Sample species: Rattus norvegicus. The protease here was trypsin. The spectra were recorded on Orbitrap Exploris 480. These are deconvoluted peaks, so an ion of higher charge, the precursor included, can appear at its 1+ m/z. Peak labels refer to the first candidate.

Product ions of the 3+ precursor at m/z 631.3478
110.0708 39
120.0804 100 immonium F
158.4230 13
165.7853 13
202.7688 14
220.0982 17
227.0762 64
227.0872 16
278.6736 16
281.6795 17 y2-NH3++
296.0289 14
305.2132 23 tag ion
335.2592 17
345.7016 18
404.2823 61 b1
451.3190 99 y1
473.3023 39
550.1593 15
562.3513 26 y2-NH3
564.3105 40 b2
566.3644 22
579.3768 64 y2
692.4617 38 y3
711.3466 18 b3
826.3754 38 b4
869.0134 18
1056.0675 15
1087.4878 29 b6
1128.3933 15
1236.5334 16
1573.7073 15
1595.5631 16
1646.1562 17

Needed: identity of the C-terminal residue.
Lysine, written K.

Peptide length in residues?
Residue count: 10.

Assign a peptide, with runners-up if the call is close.
[TMTpro]-VC[Carbamidomethyl]M[Oxidation]DFNIIQK[TMTpro] [0.99]

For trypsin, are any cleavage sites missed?
Missed cleavages: none.

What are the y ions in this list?
y1, y2 and y3.

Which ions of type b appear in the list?
b1, b2, b3, b4 and b6.

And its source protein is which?
Isoleucine--tRNA ligase, cytoplasmic (Iars1, F1LS86), residues 335 to 344.